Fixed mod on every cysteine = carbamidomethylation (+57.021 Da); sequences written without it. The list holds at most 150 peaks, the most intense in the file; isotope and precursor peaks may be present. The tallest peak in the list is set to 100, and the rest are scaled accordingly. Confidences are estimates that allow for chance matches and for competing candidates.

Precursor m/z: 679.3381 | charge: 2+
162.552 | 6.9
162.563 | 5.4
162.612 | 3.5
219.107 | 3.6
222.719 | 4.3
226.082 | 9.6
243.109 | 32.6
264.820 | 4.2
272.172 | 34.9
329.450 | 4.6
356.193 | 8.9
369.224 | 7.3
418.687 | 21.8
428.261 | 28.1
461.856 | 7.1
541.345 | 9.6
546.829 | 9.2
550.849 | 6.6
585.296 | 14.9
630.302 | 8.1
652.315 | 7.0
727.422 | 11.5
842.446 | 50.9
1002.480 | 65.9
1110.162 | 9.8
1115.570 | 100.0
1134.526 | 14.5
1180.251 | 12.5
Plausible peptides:
1. NQLCDWLGVPR (99%)
Modified residues: only the fixed ones
Molecular formula: C59H92N18O17S
Precursor mass error: +0.6 ppm
Matched intensity: 70%
Bond coverage: 7 of 10
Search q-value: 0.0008
Residues whose order the peaks leave open: N1-Q2, G8-V9, P10-R11
Matched peaks:
  272.172 y2
  428.261 y4
  541.345 y5
  727.422 y6
  842.446 y7
  1002.480 y8
  1115.570 y9
  243.109 b2
  356.193 b3
  226.082 b2-NH3

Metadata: The material is from Carassius carassius. Sample conditions: material: brain; extract: phosphopeptides (TiO2 enrichment). Cleaved with trypsin. Instrument of acquisition: Q Exactive.